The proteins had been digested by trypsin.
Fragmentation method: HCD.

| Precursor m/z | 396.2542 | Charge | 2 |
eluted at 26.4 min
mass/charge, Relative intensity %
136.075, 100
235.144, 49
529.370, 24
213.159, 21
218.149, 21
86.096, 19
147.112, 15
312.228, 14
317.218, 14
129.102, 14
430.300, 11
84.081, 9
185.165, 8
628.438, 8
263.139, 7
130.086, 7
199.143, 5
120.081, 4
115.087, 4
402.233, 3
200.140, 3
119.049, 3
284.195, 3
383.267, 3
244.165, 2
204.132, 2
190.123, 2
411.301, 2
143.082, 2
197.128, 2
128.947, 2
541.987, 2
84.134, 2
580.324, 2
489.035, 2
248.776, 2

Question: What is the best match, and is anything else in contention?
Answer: YVVLVAK (prob. 85%); YVVIVAK (prob. 15%)
I/L variants: identical fragment masses.

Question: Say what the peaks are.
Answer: 136.075 [imm Y], 235.144 [a2], 529.370 [y5], 213.159 [int(VL)], 218.149 [y2], 86.096 [imm L/I], 147.112 [y1], 312.228 [int(VVL)], 317.218 [y3], 129.102 [y1-18], 430.300 [y4], 84.081 [imm K-17], 185.165 [int(VL-28)], 628.438 [y6], 263.139 [b2], 130.086 [y1-17], 199.143 [int(VV)], 200.140 [y2-18], 284.195 [int(LVA)], 383.267 [int(VLVA)]

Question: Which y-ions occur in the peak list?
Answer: y1, y2, y3, y4, y5 and y6.

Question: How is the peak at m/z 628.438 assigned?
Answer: Identity of m/z 628.438: y6 - the last 6 residues (VVLVAK), charge 1+.

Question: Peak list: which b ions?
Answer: b2.

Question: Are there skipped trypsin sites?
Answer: None.